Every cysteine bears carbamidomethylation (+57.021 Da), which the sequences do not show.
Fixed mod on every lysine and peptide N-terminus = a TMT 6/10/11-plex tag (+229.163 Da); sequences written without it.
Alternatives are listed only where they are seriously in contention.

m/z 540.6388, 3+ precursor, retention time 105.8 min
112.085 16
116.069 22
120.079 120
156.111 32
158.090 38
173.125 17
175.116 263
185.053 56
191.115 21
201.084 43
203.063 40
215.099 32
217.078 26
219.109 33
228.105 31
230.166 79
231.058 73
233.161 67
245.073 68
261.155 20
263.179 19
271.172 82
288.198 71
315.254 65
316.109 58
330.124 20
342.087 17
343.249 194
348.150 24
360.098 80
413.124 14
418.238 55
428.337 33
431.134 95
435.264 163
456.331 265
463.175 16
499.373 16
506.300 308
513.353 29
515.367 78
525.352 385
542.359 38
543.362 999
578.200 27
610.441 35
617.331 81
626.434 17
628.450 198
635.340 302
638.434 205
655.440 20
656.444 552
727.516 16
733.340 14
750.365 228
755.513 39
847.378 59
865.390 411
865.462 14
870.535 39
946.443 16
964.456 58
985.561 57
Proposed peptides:
#1 LLSLVDDEAFIR (99%)
Chemical formula: C71[13C]4H123N16[15N]O22
Error: -11.6 ppm
Cleavages seen: 11 of 11
Protein match: Glycogen phosphorylase, brain form (Pygb, Q8CI94)
Organism: Mus musculus
Precursor neutral mass: 1618.895 Da
What each peak is:
  543.36 b3
  656.44 b4
  865.39 y7
  525.35 b3-H2O
  506.30 y4
  635.34 y5
  456.33 b2
  175.12 y1
  750.37 y6
  638.43 b4-H2O
  628.45 a4
  343.25 b1
  435.26 y3
  120.08 imm. F
  431.13 DDEA internal
  271.17 y2-NH3
  617.33 y5-H2O
  360.10 DDE internal
  230.17 cleaved tag
  515.37 a3
  231.06 DD internal
  288.20 y2
  245.07 DE internal
  233.16 FI-CO internal
  315.25 a1
  847.38 y7-H2O
  964.46 y8
  316.11 DEA internal
  985.56 b7
  418.24 y3-NH3
  201.08 EA internal
  203.06 DD-CO internal
  755.51 b5
  870.54 b6
  158.09 y1-NH3
  428.34 a2
  219.11 AF internal
  215.10 VD internal
  217.08 DE-CO internal
  348.15 EAF internal
  191.12 AF-CO internal
  261.16 FI internal
  330.12 VDD internal
  342.09 DDE-H2O internal
  463.18 DEAF internal
  727.52 a5
  112.09 imm. R-NH3
  946.44 y8-H2O
  733.34 y6-NH3

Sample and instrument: Derived from Mus musculus. Sample conditions: run type: fraction series; material: striatum; mixed conditions: vehicle + L-dopa and sitagliptin + L-dopa; fraction: fraction 05. Proteins were cut into peptides with trypsin. Recorded with HCD fragmentation (instrument: Orbitrap Exploris 240).